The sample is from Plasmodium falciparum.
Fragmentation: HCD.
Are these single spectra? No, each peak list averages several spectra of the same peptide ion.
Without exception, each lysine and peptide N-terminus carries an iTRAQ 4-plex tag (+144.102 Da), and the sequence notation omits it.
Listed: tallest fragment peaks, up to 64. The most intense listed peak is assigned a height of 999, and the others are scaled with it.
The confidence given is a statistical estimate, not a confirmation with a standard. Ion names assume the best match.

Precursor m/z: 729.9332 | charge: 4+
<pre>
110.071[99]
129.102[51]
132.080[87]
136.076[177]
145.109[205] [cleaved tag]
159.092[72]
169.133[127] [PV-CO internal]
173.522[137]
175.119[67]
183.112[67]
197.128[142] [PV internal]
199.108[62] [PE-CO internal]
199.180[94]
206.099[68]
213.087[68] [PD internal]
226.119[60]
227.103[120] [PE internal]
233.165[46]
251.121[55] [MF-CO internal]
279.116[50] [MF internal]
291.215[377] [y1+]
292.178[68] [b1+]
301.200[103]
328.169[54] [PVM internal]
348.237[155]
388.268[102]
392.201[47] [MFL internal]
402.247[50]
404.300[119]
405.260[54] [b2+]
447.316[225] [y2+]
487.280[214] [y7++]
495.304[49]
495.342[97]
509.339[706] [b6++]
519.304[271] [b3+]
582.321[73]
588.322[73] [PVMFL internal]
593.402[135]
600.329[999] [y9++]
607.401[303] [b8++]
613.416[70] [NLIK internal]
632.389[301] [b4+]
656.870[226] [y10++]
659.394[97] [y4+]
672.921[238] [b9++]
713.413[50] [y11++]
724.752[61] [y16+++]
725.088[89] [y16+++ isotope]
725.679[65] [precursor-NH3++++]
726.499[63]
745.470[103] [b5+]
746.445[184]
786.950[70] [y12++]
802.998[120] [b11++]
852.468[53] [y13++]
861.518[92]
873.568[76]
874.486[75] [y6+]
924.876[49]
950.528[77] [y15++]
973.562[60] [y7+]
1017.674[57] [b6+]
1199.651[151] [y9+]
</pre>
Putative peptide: FLNLIKPVMFLLPEVQSPDRK - 99%
Theoretical neutral mass: 2915.7036 Da
Bond coverage: 16 of 20
Order not shown by the fragments: P7-V8, P13-E14, Q16-S17, P18-D19